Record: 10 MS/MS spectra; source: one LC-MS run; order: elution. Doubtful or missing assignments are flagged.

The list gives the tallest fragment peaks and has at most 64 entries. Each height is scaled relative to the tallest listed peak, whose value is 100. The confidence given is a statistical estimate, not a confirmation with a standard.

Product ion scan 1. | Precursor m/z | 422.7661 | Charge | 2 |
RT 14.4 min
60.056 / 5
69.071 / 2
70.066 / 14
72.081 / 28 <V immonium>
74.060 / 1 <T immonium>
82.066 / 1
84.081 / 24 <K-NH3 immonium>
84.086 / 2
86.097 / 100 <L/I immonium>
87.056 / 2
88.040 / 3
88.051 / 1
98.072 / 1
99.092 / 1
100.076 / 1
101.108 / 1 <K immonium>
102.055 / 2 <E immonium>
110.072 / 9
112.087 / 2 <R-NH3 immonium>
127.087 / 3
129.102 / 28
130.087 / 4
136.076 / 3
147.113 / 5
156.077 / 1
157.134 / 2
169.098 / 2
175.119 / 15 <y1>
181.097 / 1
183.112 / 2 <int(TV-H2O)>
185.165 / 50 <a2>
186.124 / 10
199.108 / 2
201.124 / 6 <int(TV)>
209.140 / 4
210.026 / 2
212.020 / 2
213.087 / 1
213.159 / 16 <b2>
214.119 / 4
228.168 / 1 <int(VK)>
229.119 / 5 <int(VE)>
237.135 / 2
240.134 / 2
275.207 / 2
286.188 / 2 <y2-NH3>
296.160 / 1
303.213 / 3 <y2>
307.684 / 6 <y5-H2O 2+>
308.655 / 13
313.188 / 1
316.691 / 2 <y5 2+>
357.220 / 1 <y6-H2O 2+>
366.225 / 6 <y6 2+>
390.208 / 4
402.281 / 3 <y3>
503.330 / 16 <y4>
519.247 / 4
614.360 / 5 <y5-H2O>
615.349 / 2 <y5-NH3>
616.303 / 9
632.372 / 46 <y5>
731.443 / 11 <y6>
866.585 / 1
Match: IVETVKR (prob. 0.95)
Error: -0.2 ppm; Share of listed intensity explained: 70%; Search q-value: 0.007; Order not fixed by the main ion series: none

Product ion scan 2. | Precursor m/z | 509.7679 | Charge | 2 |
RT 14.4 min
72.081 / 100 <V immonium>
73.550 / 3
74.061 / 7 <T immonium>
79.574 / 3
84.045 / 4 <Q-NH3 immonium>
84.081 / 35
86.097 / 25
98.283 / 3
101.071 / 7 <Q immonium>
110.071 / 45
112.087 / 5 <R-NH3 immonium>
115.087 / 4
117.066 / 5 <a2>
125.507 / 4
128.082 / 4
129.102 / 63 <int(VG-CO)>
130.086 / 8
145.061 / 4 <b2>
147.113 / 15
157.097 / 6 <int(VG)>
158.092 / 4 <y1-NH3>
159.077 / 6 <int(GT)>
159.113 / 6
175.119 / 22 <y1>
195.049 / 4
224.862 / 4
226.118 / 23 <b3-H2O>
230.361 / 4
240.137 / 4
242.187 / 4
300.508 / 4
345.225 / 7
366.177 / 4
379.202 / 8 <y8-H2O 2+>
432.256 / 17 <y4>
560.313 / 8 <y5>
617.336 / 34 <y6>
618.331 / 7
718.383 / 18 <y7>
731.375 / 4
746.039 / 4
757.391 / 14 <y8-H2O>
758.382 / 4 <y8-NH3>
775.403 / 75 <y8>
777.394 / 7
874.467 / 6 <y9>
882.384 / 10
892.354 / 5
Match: GSVGTGQGTVR (prob. 0.99)
Error: +0.9 ppm; Share of listed intensity explained: 66%; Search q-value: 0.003; Order not fixed by the main ion series: G1-S2, G8-V10

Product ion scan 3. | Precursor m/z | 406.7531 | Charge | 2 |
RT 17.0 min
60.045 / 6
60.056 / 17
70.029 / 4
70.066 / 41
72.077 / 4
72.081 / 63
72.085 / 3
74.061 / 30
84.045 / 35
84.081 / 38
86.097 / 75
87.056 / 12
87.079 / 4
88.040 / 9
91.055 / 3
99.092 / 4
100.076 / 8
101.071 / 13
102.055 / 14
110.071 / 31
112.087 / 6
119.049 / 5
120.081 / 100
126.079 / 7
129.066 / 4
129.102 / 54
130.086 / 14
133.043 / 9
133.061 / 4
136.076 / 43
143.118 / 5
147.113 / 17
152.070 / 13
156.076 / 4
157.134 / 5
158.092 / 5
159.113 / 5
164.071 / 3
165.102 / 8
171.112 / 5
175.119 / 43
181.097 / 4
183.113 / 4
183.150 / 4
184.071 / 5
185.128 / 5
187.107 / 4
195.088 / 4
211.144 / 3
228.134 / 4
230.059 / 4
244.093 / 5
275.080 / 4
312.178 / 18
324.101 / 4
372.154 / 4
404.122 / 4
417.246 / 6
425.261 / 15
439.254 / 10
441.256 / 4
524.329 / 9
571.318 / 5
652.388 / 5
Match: no confident match

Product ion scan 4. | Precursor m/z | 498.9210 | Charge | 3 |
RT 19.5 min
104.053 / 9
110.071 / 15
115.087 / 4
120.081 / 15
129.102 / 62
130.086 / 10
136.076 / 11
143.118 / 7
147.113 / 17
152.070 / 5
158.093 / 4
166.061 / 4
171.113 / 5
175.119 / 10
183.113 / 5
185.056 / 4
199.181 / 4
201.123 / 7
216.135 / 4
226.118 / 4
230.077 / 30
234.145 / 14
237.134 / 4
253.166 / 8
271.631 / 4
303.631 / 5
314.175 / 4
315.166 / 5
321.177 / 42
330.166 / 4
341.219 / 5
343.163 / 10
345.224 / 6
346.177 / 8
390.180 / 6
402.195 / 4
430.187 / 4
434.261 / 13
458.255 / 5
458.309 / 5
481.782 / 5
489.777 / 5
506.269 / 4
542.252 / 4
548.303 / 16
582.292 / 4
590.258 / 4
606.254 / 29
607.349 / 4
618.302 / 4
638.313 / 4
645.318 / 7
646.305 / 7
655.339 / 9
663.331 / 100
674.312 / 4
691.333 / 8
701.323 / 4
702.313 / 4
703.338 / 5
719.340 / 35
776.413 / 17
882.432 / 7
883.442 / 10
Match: not identified

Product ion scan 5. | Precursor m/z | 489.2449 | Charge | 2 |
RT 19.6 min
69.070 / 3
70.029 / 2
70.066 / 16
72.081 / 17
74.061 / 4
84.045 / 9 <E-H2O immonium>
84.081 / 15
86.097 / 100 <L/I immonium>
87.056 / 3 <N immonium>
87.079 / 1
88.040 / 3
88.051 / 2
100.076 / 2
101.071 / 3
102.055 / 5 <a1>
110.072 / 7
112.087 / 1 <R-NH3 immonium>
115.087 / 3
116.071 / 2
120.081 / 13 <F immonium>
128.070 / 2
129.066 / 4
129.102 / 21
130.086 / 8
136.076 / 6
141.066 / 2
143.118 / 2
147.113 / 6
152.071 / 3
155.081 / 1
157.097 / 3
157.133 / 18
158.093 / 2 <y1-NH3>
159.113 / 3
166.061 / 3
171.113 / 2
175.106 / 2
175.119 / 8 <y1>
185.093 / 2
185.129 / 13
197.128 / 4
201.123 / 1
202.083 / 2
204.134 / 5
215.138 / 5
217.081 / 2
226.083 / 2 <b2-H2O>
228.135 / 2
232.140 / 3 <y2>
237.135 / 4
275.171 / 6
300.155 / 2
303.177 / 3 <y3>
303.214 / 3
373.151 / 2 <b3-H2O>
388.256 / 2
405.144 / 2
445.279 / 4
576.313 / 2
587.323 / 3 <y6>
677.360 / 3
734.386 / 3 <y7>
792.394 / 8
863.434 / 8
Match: ENFGNLAGR (prob. 0.70) / anything else (prob. 0.30)
Likely interfering peptide: IADTMGLAGK/2 at m/z 488.76, with 147.11 (y1), 185.13 (b2), 204.13 (y2), 275.17 (y3), 300.16 (b3), 388.26 (y4), 445.28 (y5), 576.31 (y6), 677.36 (y7), 792.39 (y8)

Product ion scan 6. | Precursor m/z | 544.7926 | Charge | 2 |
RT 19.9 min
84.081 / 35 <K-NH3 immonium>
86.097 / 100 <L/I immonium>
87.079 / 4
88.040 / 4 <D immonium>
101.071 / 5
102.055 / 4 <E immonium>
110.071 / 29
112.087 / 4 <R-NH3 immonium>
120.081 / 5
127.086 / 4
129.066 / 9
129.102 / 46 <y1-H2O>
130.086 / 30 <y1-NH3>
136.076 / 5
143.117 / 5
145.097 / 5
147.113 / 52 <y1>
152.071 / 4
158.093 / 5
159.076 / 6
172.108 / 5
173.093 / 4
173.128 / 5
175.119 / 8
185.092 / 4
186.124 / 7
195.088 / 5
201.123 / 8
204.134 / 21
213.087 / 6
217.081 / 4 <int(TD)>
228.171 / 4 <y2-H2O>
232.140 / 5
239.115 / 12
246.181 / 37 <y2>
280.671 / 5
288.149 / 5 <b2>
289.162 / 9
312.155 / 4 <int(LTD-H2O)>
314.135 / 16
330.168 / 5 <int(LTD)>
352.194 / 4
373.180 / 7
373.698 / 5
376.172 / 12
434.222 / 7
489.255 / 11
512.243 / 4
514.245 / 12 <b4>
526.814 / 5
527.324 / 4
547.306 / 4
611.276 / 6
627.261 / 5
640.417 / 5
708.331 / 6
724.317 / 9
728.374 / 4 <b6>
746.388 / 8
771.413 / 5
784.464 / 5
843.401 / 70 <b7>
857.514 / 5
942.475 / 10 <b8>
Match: RMPELTDVK (prob. 0.75) / anything else (prob. 0.25)

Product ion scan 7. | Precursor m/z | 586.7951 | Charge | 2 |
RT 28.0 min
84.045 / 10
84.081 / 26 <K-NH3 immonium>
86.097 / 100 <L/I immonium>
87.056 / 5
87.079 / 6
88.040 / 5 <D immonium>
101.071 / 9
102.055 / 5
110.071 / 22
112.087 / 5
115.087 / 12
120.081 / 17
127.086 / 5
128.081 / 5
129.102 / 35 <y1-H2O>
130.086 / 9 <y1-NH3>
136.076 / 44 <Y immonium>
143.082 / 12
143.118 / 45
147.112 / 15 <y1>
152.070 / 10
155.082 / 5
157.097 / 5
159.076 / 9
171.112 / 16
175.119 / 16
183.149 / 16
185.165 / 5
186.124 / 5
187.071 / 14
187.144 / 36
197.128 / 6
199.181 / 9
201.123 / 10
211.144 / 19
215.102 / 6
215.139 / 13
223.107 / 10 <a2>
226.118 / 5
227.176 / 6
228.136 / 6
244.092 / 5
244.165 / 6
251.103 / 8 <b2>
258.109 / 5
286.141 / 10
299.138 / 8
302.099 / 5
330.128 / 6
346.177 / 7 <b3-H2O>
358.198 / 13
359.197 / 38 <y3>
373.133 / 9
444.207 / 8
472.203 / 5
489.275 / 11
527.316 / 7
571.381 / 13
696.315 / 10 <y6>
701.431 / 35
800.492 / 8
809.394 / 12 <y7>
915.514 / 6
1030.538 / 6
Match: YSILSSYPDK (prob. 0.70) / anything else (prob. 0.30)

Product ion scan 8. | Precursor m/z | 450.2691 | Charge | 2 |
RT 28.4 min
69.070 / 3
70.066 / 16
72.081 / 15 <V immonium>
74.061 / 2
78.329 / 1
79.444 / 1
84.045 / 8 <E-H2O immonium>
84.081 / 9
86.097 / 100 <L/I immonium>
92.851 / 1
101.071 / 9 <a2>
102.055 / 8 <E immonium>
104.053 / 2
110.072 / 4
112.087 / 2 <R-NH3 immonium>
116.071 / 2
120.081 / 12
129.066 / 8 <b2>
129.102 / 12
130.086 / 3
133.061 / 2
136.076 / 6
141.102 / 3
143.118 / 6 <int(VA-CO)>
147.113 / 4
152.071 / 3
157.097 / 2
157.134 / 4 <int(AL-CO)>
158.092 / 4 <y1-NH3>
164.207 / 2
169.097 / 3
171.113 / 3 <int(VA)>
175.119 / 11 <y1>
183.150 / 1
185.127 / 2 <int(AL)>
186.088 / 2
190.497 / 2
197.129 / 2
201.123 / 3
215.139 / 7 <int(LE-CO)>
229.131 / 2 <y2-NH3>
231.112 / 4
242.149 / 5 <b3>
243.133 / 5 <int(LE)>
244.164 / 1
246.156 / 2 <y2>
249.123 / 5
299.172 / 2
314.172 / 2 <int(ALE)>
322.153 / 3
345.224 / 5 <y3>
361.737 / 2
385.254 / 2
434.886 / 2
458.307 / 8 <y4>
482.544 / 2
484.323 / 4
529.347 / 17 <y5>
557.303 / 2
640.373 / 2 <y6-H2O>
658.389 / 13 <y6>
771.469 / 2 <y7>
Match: GALEALVAR (prob. 0.98)
Error: +0.0 ppm; Share of listed intensity explained: 65%; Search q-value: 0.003; Order not fixed by the main ion series: G1-A2

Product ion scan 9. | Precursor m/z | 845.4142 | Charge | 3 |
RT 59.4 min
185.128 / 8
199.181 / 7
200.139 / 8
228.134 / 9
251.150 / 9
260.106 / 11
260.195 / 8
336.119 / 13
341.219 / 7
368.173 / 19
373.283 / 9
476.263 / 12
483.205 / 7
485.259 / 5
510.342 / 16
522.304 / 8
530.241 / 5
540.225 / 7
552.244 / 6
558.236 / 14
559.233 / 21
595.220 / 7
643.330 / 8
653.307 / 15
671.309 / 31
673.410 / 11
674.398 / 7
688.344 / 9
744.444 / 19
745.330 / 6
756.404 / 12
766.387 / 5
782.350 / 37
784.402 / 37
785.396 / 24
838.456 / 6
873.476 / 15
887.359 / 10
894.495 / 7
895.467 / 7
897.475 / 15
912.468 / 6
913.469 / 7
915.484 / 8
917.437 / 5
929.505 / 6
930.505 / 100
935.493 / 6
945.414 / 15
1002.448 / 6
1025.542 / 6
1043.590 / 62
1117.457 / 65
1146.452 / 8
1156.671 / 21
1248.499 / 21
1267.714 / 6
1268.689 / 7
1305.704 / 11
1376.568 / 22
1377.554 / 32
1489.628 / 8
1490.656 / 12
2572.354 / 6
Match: unknown

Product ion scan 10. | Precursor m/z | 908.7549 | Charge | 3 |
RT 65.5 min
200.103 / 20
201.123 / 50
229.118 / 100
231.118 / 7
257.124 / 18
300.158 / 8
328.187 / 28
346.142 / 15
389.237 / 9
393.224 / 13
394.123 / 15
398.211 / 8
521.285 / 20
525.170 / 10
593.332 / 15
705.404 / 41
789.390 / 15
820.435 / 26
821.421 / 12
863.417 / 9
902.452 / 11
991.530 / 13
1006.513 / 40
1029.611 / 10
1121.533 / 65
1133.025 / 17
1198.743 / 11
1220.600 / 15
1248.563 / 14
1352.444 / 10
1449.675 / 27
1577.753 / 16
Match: unknown

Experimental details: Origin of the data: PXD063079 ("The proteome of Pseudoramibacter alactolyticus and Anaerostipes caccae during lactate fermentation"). Organisms in this study: Anaerostipes caccae and Pseudoramibacter alactolyticus. Conditions of this sample: material: cells; time: mid-exponential phase. Digestion of the proteins employed trypsin. The peptide ions were fragmented by HCD; the mass spectrometer was Q Exactive.